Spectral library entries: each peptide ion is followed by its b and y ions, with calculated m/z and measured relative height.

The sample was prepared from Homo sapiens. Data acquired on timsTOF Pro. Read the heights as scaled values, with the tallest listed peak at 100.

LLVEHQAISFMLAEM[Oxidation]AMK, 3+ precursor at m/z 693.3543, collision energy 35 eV
326.24 63 b3
569.82 64 b10^2+
592.35 57 b5
625.27 36 y5
696.31 90 y6
720.40 36 b6
727.40 45 b13^2+
791.44 100 b7
809.39 34 y7
904.53 20 b8
940.43 76 y8
991.56 61 b9
1087.50 62 y9
1138.63 34 b10
1174.53 69 y10
1269.67 35 b11

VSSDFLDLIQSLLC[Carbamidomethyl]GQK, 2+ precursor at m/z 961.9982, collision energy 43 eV
389.17 100 b4
492.22 62 y4
649.32 33 b6
718.39 62 y6
764.35 88 b7
805.42 50 y7
933.48 32 y8
990.51 53 b9
1274.68 43 y11
1591.80 38 b14

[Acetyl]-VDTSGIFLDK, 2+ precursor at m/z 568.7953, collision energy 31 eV
375.22 34 y3
445.19 35 b4
502.21 21 b5
522.29 100 y4
615.30 36 b6
635.38 40 y5
692.40 40 y6
762.37 21 b7

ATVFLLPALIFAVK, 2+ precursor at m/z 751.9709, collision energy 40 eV
272.16 42 b3
317.22 82 y3
419.23 70 b4
464.29 47 y4
577.37 82 y5
858.54 100 y8
971.63 55 y9
1084.71 63 y10
1231.78 70 y11

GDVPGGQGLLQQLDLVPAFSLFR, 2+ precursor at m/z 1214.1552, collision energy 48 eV
322.19 65 y2
522.30 52 y4
611.28 34 b7
668.30 44 b8
669.37 37 y5
740.41 41 y6
837.46 100 y7
894.47 53 b10
936.53 49 y8
1022.53 28 b11
1049.61 56 y9
1150.59 49 b12
1164.64 12 y10
1263.67 22 b13
1277.73 48 y11
1405.78 37 y12
1491.78 47 b15

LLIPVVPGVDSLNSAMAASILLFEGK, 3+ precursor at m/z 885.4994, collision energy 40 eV
340.26 94 b3
437.31 67 b4
480.25 67 y4
593.33 62 y5
635.45 86 b6
706.41 30 y6
732.50 92 b7
819.50 36 y7
883.95 77 y17^2+
906.53 36 y8
977.57 50 y9
1010.52 100 y20^2+
1048.60 50 y10
1158.12 58 y23^2+
1179.64 45 y11

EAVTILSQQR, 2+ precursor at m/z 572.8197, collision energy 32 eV
303.18 60 y2
401.20 50 b4
514.29 23 b5
518.27 51 y4
627.37 26 b6
631.35 100 y5
744.44 46 y6
845.48 74 y7
944.55 28 y8